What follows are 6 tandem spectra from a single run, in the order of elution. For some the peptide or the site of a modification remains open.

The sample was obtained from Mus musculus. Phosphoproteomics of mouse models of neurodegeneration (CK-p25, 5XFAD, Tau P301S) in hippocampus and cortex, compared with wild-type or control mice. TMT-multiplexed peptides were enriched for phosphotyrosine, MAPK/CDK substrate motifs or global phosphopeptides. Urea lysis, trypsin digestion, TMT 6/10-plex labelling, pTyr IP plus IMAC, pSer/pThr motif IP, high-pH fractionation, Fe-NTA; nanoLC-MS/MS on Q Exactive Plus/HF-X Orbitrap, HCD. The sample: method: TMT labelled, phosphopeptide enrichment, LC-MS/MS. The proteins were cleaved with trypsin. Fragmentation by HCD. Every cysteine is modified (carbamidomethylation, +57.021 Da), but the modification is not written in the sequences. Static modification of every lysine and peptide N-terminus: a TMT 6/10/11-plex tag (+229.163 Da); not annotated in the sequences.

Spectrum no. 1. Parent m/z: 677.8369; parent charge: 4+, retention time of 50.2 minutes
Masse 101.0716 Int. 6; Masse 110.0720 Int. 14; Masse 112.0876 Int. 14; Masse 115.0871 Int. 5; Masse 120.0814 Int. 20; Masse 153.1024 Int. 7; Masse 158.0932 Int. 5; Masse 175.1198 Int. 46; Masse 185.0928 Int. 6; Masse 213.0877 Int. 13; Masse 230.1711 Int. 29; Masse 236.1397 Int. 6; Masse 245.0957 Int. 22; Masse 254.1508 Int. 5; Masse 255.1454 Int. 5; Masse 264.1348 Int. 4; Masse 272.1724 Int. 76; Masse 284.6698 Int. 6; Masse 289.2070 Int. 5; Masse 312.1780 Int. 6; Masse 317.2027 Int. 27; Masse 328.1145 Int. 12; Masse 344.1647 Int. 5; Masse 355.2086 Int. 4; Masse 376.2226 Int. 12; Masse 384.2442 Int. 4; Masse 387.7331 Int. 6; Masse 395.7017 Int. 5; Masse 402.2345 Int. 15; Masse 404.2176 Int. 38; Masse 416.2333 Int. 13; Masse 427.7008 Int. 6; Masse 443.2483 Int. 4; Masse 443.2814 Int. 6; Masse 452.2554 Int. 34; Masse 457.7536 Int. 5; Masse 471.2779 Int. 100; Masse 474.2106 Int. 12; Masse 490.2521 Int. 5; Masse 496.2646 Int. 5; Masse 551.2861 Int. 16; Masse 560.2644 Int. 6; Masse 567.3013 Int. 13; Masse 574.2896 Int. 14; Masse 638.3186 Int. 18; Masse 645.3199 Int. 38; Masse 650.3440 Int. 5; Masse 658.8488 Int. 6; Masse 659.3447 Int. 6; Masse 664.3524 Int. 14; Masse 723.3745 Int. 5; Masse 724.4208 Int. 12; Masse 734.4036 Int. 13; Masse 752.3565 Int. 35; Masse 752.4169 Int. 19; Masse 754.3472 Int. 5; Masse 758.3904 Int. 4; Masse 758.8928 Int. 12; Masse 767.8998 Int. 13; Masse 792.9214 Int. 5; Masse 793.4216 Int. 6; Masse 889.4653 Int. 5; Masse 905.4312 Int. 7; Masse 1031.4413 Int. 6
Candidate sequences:
#1 SPGPPSPM(+15.99)VAQGTQTPHRPST(+79.97)PR - 0.60
#2 SPGPPSPM(+15.99)VAQGTQT(+79.97)PHRPSTPR - 0.20
#3 SPGPPSPM(+15.99)VAQGTQTPHRPS(+79.97)TPR - 0.05
Too few site-determining ions to place the modification firmly.
Annotated peaks (first sequence):
Masse 101.0716 Int. 6 <imm(Q)>; Masse 110.0720 Int. 14 <imm(H)>; Masse 112.0876 Int. 14 <imm(R-NH3)>; Masse 115.0871 Int. 5 <unknown>; Masse 120.0814 Int. 20 <unknown>; Masse 153.1024 Int. 7 <unknown>; Masse 158.0932 Int. 5 <y1-NH3>; Masse 175.1198 Int. 46 <y1>; Masse 185.0928 Int. 6 <unknown>; Masse 213.0877 Int. 13 <unknown>; Masse 230.1711 Int. 29 <tag ion>; Masse 236.1397 Int. 6 <unknown>; Masse 245.0957 Int. 22 <unknown>; Masse 254.1508 Int. 5 <unknown>; Masse 255.1454 Int. 5 <y2-NH3>; Masse 264.1348 Int. 4 <unknown>; Masse 272.1724 Int. 76 <y2>; Masse 284.6698 Int. 6 <unknown>; Masse 289.2070 Int. 5 <a1>; Masse 312.1780 Int. 6 <unknown>; Masse 317.2027 Int. 27 <b1>; Masse 328.1145 Int. 12 <unknown>; Masse 344.1647 Int. 5 <int. PM(+15.99)V>; Masse 355.2086 Int. 4 <y3-H3PO4>; Masse 376.2226 Int. 12 <unknown>; Masse 384.2442 Int. 4 <unknown>; Masse 387.7331 Int. 6 <unknown>; Masse 395.7017 Int. 5 <unknown>; Masse 402.2345 Int. 15 <unknown>; Masse 404.2176 Int. 38 <unknown>; Masse 416.2333 Int. 13 <unknown>; Masse 427.7008 Int. 6 <unknown>; Masse 443.2483 Int. 4 <unknown>; Masse 443.2814 Int. 6 <a3>; Masse 452.2554 Int. 34 <unknown>; Masse 457.7536 Int. 5 <unknown>; Masse 471.2779 Int. 100 <b3>; Masse 474.2106 Int. 12 <unknown>; Masse 490.2521 Int. 5 <unknown>; Masse 496.2646 Int. 5 <unknown>; Masse 551.2861 Int. 16 <unknown>; Masse 560.2644 Int. 6 <unknown>; Masse 567.3013 Int. 13 <unknown>; Masse 574.2896 Int. 14 <unknown>; Masse 638.3186 Int. 18 <unknown>; Masse 645.3199 Int. 38 <unknown>; Masse 650.3440 Int. 5 <unknown>; Masse 658.8488 Int. 6 <y12-H3PO4++>; Masse 659.3447 Int. 6 <y12-H3PO4++ isotope>; Masse 664.3524 Int. 14 <unknown>; Masse 723.3745 Int. 5 <unknown>; Masse 724.4208 Int. 12 <a6>; Masse 734.4036 Int. 13 <b6-H2O>; Masse 752.3565 Int. 35 <unknown>; Masse 752.4169 Int. 19 <b6>; Masse 754.3472 Int. 5 <unknown>; Masse 758.3904 Int. 4 <y14-H3PO4++>; Masse 758.8928 Int. 12 <unknown>; Masse 767.8998 Int. 13 <unknown>; Masse 792.9214 Int. 5 <unknown>; Masse 793.4216 Int. 6 <unknown>; Masse 889.4653 Int. 5 <unknown>; Masse 905.4312 Int. 7 <unknown>; Masse 1031.4413 Int. 6 <unknown>

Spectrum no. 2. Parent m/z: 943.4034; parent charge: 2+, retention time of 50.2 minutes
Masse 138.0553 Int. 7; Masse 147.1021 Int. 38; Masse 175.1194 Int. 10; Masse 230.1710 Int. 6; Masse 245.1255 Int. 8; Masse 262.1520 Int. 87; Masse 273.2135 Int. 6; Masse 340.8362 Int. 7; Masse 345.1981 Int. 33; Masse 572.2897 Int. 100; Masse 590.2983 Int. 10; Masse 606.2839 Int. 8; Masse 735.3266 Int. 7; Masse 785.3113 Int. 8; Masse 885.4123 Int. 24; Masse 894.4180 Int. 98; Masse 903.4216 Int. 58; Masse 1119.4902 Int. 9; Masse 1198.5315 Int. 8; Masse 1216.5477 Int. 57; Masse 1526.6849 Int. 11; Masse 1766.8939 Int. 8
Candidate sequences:
#1 DTGS(+79.97)PPASEEATGDSR - 0.85
Precursor error: -1.0 ppm | Bond coverage: 7 of 15
Annotated peaks:
Masse 138.0553 Int. 7 <unknown>; Masse 147.1021 Int. 38 <unknown>; Masse 175.1194 Int. 10 <y1>; Masse 230.1710 Int. 6 <tag ion>; Masse 245.1255 Int. 8 <y2-NH3>; Masse 262.1520 Int. 87 <y2>; Masse 273.2135 Int. 6 <unknown>; Masse 340.8362 Int. 7 <unknown>; Masse 345.1981 Int. 33 <b1>; Masse 572.2897 Int. 100 <b4-H3PO4>; Masse 590.2983 Int. 10 <unknown>; Masse 606.2839 Int. 8 <y6>; Masse 735.3266 Int. 7 <y7>; Masse 785.3113 Int. 8 <unknown>; Masse 885.4123 Int. 24 <unknown>; Masse 894.4180 Int. 98 <precursor-H3PO4++>; Masse 903.4216 Int. 58 <unknown>; Masse 1119.4902 Int. 9 <y11>; Masse 1198.5315 Int. 8 <y12-H2O>; Masse 1216.5477 Int. 57 <y12>; Masse 1526.6849 Int. 11 <b14-H3PO4>; Masse 1766.8939 Int. 8 <unknown>

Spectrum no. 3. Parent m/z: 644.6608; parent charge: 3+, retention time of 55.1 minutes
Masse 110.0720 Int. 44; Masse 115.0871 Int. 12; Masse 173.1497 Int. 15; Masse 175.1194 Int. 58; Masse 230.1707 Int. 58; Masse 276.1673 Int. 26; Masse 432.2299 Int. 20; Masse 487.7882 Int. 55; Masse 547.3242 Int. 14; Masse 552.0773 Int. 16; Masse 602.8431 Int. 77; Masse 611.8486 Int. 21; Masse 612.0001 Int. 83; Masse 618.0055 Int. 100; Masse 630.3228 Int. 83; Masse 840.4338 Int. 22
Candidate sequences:
#1 SDKANFT(+79.97)PQETR - 0.90
Precursor error: +2.6 ppm | Bond coverage: 5 of 11
Annotated peaks:
Masse 110.0720 Int. 44 <unknown>; Masse 115.0871 Int. 12 <unknown>; Masse 173.1497 Int. 15 <unknown>; Masse 175.1194 Int. 58 <y1>; Masse 230.1707 Int. 58 <tag ion>; Masse 276.1673 Int. 26 <y2>; Masse 432.2299 Int. 20 <b2>; Masse 487.7882 Int. 55 <b5++>; Masse 547.3242 Int. 14 <unknown>; Masse 552.0773 Int. 16 <unknown>; Masse 602.8431 Int. 77 <b7-H3PO4++>; Masse 611.8486 Int. 21 <unknown>; Masse 612.0001 Int. 83 <precursor-H3PO4+++>; Masse 618.0055 Int. 100 <unknown>; Masse 630.3228 Int. 83 <y5>; Masse 840.4338 Int. 22 <unknown>

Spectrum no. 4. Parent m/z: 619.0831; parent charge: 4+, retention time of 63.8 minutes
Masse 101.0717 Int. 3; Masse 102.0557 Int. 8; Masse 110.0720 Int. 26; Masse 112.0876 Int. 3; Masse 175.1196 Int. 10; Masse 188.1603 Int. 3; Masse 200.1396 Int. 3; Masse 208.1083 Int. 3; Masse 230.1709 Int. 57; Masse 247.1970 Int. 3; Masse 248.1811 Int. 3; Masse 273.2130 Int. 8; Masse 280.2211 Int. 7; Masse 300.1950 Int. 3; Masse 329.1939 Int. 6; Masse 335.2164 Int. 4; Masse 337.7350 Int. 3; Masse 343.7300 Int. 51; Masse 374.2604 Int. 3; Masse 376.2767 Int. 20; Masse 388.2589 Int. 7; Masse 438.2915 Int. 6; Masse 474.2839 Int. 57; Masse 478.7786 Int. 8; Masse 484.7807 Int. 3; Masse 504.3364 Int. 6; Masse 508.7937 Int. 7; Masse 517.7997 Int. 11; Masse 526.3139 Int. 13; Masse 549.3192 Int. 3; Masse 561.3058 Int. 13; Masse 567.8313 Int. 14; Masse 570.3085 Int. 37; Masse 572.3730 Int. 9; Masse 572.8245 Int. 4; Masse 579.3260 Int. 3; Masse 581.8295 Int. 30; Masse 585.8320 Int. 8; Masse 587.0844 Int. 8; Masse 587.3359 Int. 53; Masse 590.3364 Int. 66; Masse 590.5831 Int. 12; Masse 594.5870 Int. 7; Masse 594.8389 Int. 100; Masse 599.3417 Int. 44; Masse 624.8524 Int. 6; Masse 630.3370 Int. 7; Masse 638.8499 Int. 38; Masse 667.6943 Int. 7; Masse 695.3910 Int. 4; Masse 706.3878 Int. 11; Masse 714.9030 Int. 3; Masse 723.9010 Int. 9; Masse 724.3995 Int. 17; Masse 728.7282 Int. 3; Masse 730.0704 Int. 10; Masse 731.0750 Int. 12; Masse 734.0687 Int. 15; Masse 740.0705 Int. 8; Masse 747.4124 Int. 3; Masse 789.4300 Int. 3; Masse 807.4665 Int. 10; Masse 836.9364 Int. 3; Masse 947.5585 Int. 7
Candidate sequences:
#1 KSTGDSQNLGSSS(+79.97)PGRK - 0.75
#2 KSTGDSQNLGSS(+79.97)SPGRK - 0.15
#3 KSTGDSQNLGS(+79.97)SSPGRK - 0.10
Too few site-determining ions to place the modification firmly.
Annotated peaks (first sequence):
Masse 101.0717 Int. 3 <imm(Q)>; Masse 102.0557 Int. 8 <unknown>; Masse 110.0720 Int. 26 <unknown>; Masse 112.0876 Int. 3 <imm(R-NH3)>; Masse 175.1196 Int. 10 <unknown>; Masse 188.1603 Int. 3 <unknown>; Masse 200.1396 Int. 3 <unknown>; Masse 208.1083 Int. 3 <unknown>; Masse 230.1709 Int. 57 <tag ion>; Masse 247.1970 Int. 3 <unknown>; Masse 248.1811 Int. 3 <unknown>; Masse 273.2130 Int. 8 <unknown>; Masse 280.2211 Int. 7 <unknown>; Masse 300.1950 Int. 3 <unknown>; Masse 329.1939 Int. 6 <unknown>; Masse 335.2164 Int. 4 <y4-NH3++>; Masse 337.7350 Int. 3 <b2++>; Masse 343.7300 Int. 51 <y4++>; Masse 374.2604 Int. 3 <unknown>; Masse 376.2767 Int. 20 <y1>; Masse 388.2589 Int. 7 <b3++>; Masse 438.2915 Int. 6 <unknown>; Masse 474.2839 Int. 57 <b5++>; Masse 478.7786 Int. 8 <unknown>; Masse 484.7807 Int. 3 <unknown>; Masse 504.3364 Int. 6 <unknown>; Masse 508.7937 Int. 7 <b6-H2O++>; Masse 517.7997 Int. 11 <b6++>; Masse 526.3139 Int. 13 <unknown>; Masse 549.3192 Int. 3 <unknown>; Masse 561.3058 Int. 13 <unknown>; Masse 567.8313 Int. 14 <unknown>; Masse 570.3085 Int. 37 <unknown>; Masse 572.3730 Int. 9 <y3-NH3>; Masse 572.8245 Int. 4 <b7-H2O++>; Masse 579.3260 Int. 3 <unknown>; Masse 581.8295 Int. 30 <b7++>; Masse 585.8320 Int. 8 <unknown>; Masse 587.0844 Int. 8 <unknown>; Masse 587.3359 Int. 53 <unknown>; Masse 590.3364 Int. 66 <unknown>; Masse 590.5831 Int. 12 <unknown>; Masse 594.5870 Int. 7 <precursor-H3PO4++++>; Masse 594.8389 Int. 100 <unknown>; Masse 599.3417 Int. 44 <unknown>; Masse 624.8524 Int. 6 <unknown>; Masse 630.3370 Int. 7 <b8-NH3++>; Masse 638.8499 Int. 38 <b8++>; Masse 667.6943 Int. 7 <unknown>; Masse 695.3910 Int. 4 <b9++>; Masse 706.3878 Int. 11 <unknown>; Masse 714.9030 Int. 3 <b10-H2O++>; Masse 723.9010 Int. 9 <b10++>; Masse 724.3995 Int. 17 <unknown>; Masse 728.7282 Int. 3 <unknown>; Masse 730.0704 Int. 10 <unknown>; Masse 731.0750 Int. 12 <unknown>; Masse 734.0687 Int. 15 <unknown>; Masse 740.0705 Int. 8 <unknown>; Masse 747.4124 Int. 3 <unknown>; Masse 789.4300 Int. 3 <unknown>; Masse 807.4665 Int. 10 <unknown>; Masse 836.9364 Int. 3 <unknown>; Masse 947.5585 Int. 7 <b5>

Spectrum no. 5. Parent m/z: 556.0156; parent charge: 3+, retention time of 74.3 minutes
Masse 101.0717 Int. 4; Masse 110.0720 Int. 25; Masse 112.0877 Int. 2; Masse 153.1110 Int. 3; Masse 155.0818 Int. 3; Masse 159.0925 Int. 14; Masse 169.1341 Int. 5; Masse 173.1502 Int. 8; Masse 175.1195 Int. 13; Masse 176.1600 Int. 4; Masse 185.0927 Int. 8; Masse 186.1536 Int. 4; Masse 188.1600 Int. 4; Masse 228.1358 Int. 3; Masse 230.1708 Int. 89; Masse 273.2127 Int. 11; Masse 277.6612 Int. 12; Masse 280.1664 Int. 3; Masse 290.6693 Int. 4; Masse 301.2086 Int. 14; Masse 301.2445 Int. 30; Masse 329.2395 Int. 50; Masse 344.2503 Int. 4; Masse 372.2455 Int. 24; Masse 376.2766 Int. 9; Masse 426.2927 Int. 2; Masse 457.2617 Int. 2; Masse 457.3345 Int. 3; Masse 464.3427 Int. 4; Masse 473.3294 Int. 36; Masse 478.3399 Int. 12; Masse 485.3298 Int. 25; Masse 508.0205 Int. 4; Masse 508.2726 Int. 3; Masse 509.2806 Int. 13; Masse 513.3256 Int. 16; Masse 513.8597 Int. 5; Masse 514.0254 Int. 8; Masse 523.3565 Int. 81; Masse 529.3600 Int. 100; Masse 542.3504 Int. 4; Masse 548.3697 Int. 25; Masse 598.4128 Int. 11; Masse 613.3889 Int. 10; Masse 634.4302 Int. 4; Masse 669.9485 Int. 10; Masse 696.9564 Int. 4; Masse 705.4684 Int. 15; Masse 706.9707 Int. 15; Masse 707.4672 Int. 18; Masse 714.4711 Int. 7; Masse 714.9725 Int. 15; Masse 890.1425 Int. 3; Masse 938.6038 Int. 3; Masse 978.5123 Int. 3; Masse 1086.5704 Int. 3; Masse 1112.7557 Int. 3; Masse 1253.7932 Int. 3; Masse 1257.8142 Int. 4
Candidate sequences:
#1 AAILKAS(+79.97)PK - 0.99
Precursor error: +3.1 ppm | Bond coverage: 8 of 8
Annotated peaks:
Masse 101.0717 Int. 4 <unknown>; Masse 110.0720 Int. 25 <unknown>; Masse 112.0877 Int. 2 <unknown>; Masse 153.1110 Int. 3 <unknown>; Masse 155.0818 Int. 3 <unknown>; Masse 159.0925 Int. 14 <unknown>; Masse 169.1341 Int. 5 <unknown>; Masse 173.1502 Int. 8 <unknown>; Masse 175.1195 Int. 13 <unknown>; Masse 176.1600 Int. 4 <unknown>; Masse 185.0927 Int. 8 <unknown>; Masse 186.1536 Int. 4 <unknown>; Masse 188.1600 Int. 4 <unknown>; Masse 228.1358 Int. 3 <unknown>; Masse 230.1708 Int. 89 <tag ion>; Masse 273.2127 Int. 11 <a1>; Masse 277.6612 Int. 12 <unknown>; Masse 280.1664 Int. 3 <unknown>; Masse 290.6693 Int. 4 <unknown>; Masse 301.2086 Int. 14 <b1>; Masse 301.2445 Int. 30 <unknown>; Masse 329.2395 Int. 50 <unknown>; Masse 344.2503 Int. 4 <a2>; Masse 372.2455 Int. 24 <b2>; Masse 376.2766 Int. 9 <y1>; Masse 426.2927 Int. 2 <unknown>; Masse 457.2617 Int. 2 <unknown>; Masse 457.3345 Int. 3 <a3>; Masse 464.3427 Int. 4 <unknown>; Masse 473.3294 Int. 36 <y2>; Masse 478.3399 Int. 12 <b5++>; Masse 485.3298 Int. 25 <b3>; Masse 508.0205 Int. 4 <unknown>; Masse 508.2726 Int. 3 <unknown>; Masse 509.2806 Int. 13 <unknown>; Masse 513.3256 Int. 16 <unknown>; Masse 513.8597 Int. 5 <b6++>; Masse 514.0254 Int. 8 <unknown>; Masse 523.3565 Int. 81 <precursor-H3PO4+++>; Masse 529.3600 Int. 100 <unknown>; Masse 542.3504 Int. 4 <y3-H3PO4>; Masse 548.3697 Int. 25 <b7-H3PO4++>; Masse 598.4128 Int. 11 <b4>; Masse 613.3889 Int. 10 <y4-H3PO4>; Masse 634.4302 Int. 4 <y8-H3PO4++>; Masse 669.9485 Int. 10 <unknown>; Masse 696.9564 Int. 4 <unknown>; Masse 705.4684 Int. 15 <unknown>; Masse 706.9707 Int. 15 <unknown>; Masse 707.4672 Int. 18 <unknown>; Masse 714.4711 Int. 7 <unknown>; Masse 714.9725 Int. 15 <unknown>; Masse 890.1425 Int. 3 <unknown>; Masse 938.6038 Int. 3 <unknown>; Masse 978.5123 Int. 3 <unknown>; Masse 1086.5704 Int. 3 <unknown>; Masse 1112.7557 Int. 3 <unknown>; Masse 1253.7932 Int. 3 <unknown>; Masse 1257.8142 Int. 4 <unknown>

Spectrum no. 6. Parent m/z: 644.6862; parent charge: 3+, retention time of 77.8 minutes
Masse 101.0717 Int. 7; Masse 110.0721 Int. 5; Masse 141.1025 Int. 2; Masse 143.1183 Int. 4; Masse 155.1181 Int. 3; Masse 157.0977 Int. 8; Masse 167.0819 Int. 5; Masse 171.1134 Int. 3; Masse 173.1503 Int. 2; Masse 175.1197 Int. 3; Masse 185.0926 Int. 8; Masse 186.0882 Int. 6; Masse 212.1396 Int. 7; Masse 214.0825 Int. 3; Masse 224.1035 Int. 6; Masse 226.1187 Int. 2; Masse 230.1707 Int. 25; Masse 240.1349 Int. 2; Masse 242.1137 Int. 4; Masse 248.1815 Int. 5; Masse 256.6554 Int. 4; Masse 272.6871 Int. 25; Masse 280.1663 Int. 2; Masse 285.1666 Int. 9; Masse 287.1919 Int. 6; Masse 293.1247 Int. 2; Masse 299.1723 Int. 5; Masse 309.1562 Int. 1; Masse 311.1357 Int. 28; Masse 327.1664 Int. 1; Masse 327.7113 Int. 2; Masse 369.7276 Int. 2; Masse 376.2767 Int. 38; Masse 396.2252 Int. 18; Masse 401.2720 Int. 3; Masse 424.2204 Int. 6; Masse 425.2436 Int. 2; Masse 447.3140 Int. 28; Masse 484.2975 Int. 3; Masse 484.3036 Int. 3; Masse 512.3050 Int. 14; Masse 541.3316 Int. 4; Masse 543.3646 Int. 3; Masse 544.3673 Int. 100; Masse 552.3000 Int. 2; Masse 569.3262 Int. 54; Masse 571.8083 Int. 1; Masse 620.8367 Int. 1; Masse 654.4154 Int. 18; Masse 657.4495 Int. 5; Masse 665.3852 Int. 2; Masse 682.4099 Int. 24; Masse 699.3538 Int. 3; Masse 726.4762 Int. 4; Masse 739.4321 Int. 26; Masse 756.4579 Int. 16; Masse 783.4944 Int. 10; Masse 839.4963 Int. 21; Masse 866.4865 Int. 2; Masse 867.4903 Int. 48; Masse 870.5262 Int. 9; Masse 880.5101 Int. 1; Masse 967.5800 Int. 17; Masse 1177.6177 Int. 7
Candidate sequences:
#1 GPQGLGQPSGS(+79.97)LPAK - 0.90
#2 GPQGLGQPS(+79.97)GSLPAK - 0.10
Too few site-determining ions to place the modification firmly.
Precursor error: +4.4 ppm | Bond coverage: 10 of 14
Annotated peaks (first sequence):
Masse 101.0717 Int. 7 <imm(Q)>; Masse 110.0721 Int. 5 <unknown>; Masse 141.1025 Int. 2 <unknown>; Masse 143.1183 Int. 4 <int. GL-CO>; Masse 155.1181 Int. 3 <unknown>; Masse 157.0977 Int. 8 <int. PS-CO>; Masse 167.0819 Int. 5 <int. PS-H2O>; Masse 171.1134 Int. 3 <int. GL>; Masse 173.1503 Int. 2 <unknown>; Masse 175.1197 Int. 3 <unknown>; Masse 185.0926 Int. 8 <int. PS>; Masse 186.0882 Int. 6 <int. QG>; Masse 212.1396 Int. 7 <unknown>; Masse 214.0825 Int. 3 <unknown>; Masse 224.1035 Int. 6 <int. PSG-H2O>; Masse 226.1187 Int. 2 <int. PQ>; Masse 230.1707 Int. 25 <tag ion>; Masse 240.1349 Int. 2 <unknown>; Masse 242.1137 Int. 4 <int. PSG>; Masse 248.1815 Int. 5 <unknown>; Masse 256.6554 Int. 4 <unknown>; Masse 272.6871 Int. 25 <y3++>; Masse 280.1663 Int. 2 <unknown>; Masse 285.1666 Int. 9 <unknown>; Masse 287.1919 Int. 6 <b1>; Masse 293.1247 Int. 2 <unknown>; Masse 299.1723 Int. 5 <int. QGL>; Masse 309.1562 Int. 1 <unknown>; Masse 311.1357 Int. 28 <unknown>; Masse 327.1664 Int. 1 <unknown>; Masse 327.7113 Int. 2 <unknown>; Masse 369.7276 Int. 2 <unknown>; Masse 376.2767 Int. 38 <y1>; Masse 396.2252 Int. 18 <int. PQGL>; Masse 401.2720 Int. 3 <unknown>; Masse 424.2204 Int. 6 <unknown>; Masse 425.2436 Int. 2 <unknown>; Masse 447.3140 Int. 28 <y2>; Masse 484.2975 Int. 3 <y8-H3PO4++>; Masse 484.3036 Int. 3 <unknown>; Masse 512.3050 Int. 14 <b3>; Masse 541.3316 Int. 4 <a4>; Masse 543.3646 Int. 3 <unknown>; Masse 544.3673 Int. 100 <y3>; Masse 552.3000 Int. 2 <b4-NH3>; Masse 569.3262 Int. 54 <b4>; Masse 571.8083 Int. 1 <unknown>; Masse 620.8367 Int. 1 <unknown>; Masse 654.4154 Int. 18 <a5>; Masse 657.4495 Int. 5 <y4>; Masse 665.3852 Int. 2 <b5-NH3>; Masse 682.4099 Int. 24 <b5>; Masse 699.3538 Int. 3 <unknown>; Masse 726.4762 Int. 4 <y5-H3PO4>; Masse 739.4321 Int. 26 <b6>; Masse 756.4579 Int. 16 <unknown>; Masse 783.4944 Int. 10 <y6-H3PO4>; Masse 839.4963 Int. 21 <a7>; Masse 866.4865 Int. 2 <unknown>; Masse 867.4903 Int. 48 <b7>; Masse 870.5262 Int. 9 <y7-H3PO4>; Masse 880.5101 Int. 1 <unknown>; Masse 967.5800 Int. 17 <y8-H3PO4>; Masse 1177.6177 Int. 7 <b11-H3PO4>